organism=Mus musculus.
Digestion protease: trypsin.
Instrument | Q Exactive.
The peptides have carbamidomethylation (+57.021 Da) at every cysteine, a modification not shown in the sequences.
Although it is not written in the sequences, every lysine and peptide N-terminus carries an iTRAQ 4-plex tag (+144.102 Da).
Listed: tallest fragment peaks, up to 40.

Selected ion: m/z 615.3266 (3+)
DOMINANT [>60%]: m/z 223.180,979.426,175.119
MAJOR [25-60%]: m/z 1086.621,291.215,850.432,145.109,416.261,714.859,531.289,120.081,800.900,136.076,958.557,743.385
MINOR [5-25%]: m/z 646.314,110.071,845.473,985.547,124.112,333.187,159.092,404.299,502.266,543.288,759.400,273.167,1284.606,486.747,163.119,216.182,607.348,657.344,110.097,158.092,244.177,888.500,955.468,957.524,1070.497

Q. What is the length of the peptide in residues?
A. 14 amino acid residues.

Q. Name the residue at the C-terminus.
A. R, that is, arginine.

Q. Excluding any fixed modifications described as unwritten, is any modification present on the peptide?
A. No modifications to list.

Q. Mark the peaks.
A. y1 +R = 175.119, y3 +LQ = 416.261, y4 +D = 531.289, y5 +D = 646.314, y6 +I = 759.400, y12 2+ = 743.385, y13 2+ +D = 800.900, b1 +V = 244.177, b7 2+ = 486.747, b8 2+ +L = 543.288, b10 2+ +ID = 657.344, b11 2+ +D = 714.859, y1-NH3 = 158.092, b7-NH3 = 955.468, a1 = 216.182, cleaved tag = 145.109

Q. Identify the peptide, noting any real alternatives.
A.
1. VDVERDNLIDDLQR - almost certain, 99%

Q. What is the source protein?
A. Desmin (Des, P31001), residues 175 to 188.

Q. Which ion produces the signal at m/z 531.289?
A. m/z 531.289 is due to y4, that is, the last 4 residues (DLQR), charge 1+.

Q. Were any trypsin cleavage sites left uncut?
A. Total missed: 1 (after R5).